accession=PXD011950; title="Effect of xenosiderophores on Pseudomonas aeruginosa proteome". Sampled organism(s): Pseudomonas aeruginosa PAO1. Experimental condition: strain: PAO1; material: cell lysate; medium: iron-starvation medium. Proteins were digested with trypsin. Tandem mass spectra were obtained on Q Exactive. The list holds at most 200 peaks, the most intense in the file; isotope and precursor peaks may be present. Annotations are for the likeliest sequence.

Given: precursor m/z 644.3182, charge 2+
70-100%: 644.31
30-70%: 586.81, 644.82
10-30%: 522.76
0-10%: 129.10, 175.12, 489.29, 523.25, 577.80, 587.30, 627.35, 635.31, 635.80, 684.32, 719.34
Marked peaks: y1 175.12 | y4 489.29 | y6 719.34 | y9 2+ 522.76 | y10 2+ 586.81 | b6 684.32 | y10-H2O 2+ 577.80 | precursor-H2O 2+ 635.31 | precursor-NH3 2+ 635.80 | precursor 2+ 644.31 | precursor 2+ isotope 644.82
Hits:
1. DKPIDDDRGTR, probability 0.99
Molecular formula: C51H86N18O21 | Mass error: +0.3 ppm | Bonds covered: 6 of 10 | Protein match: BON domain-containing protein (PA4426, Q9HVY9) | Location: 29-39 | Species: Pseudomonas aeruginosa | Precursor neutral mass: 1286.622 Da | Stretches of unproven order: P3-D5, R8-T10